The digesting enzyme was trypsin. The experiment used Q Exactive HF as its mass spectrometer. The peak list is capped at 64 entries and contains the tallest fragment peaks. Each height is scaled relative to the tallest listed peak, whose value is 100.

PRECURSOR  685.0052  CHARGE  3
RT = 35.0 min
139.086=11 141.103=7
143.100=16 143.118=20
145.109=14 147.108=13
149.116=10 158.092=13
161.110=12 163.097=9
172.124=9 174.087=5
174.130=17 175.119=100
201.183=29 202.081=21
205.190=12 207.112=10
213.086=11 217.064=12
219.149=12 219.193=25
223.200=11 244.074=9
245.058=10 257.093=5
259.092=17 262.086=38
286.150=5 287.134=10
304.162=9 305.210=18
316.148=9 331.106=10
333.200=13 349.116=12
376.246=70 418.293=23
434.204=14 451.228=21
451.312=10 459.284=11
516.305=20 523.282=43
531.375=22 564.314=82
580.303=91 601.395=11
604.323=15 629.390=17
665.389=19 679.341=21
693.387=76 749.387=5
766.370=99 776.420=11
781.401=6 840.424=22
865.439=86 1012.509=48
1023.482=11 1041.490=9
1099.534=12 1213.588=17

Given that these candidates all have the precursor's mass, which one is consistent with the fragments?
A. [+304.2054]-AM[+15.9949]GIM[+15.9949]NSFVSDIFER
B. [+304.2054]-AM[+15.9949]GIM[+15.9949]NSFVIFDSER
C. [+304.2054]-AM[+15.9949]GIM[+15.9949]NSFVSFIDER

A, [+304.2054]-AM[+15.9949]GIM[+15.9949]NSFVSDIFER.

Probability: 0.99
Interpreted peaks: {"175.12": "y1", "304.16": "y2", "451.23": "y3", "564.31": "y4", "679.34": "y5", "766.37": "y6", "865.44": "y7", "1012.51": "y8", "1099.53": "y9", "1213.59": "y10", "376.25": "b1", "523.28": "b2", "580.30": "b3", "693.39": "b4", "840.42": "b5", "1041.49": "b7", "158.09": "y1-NH3", "286.15": "y2-H2O", "287.13": "y2-NH3", "434.20": "y3-NH3", "459.28": "b2-CH4SO", "516.31": "b3-CH4SO", "629.39": "b4-CH4SO", "776.42": "b5-CH4SO", "1023.48": "b7-H2O", "665.39": "a4", "174.09": "NS-CO internal", "202.08": "NS internal", "262.09": "M[+15.9949]N internal", "316.15": "SDI internal", "331.11": "M[+15.9949]NS-H2O internal", "349.12": "M[+15.9949]NS internal", "305.21": "whole tag"}